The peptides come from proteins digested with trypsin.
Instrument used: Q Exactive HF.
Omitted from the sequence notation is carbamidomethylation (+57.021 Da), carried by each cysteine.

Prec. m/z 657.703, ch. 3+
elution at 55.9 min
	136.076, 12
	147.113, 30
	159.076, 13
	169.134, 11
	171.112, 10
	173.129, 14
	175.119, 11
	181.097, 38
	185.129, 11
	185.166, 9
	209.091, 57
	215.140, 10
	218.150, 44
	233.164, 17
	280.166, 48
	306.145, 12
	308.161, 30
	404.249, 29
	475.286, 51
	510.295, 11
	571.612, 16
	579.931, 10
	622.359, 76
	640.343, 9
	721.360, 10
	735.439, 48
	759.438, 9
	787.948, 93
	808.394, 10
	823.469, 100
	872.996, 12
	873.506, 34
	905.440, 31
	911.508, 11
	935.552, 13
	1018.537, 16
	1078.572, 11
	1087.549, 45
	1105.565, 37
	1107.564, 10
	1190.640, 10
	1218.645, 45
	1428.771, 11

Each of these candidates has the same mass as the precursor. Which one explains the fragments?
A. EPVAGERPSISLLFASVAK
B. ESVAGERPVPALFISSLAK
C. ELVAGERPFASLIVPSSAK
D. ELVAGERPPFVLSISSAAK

The answer is EPVAGERPSISLLFASVAK, option A. b and y ions that find a matching peak: 11 for A, 3 for B, 2 for C and 2 for D.

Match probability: 0.99
Peaks accounted for:
| m/z | ion |
|---|---|
| 147.113 | y1 +K |
| 218.150 | y2 +A |
| 404.249 | y4 +SV |
| 475.286 | y5 +A |
| 622.359 | y6 +F |
| 735.439 | y7 +L |
| 935.552 | y9 +SL |
| 759.438 | y14++ |
| 787.948 | y15++ +G |
| 823.469 | y16++ +A |
| 872.996 | y17++ +V |
| 209.091 | b2-H2O |
| 308.161 | b3-H2O |
| 721.360 | b7-H2O |
| 905.440 | b9-H2O |
| 1018.537 | b10-H2O |
| 1105.565 | b11-H2O |
| 1218.645 | b12-H2O |
| 159.076 | internal-AS |
| 171.112 | internal-VA |
| 306.145 | internal-FAS |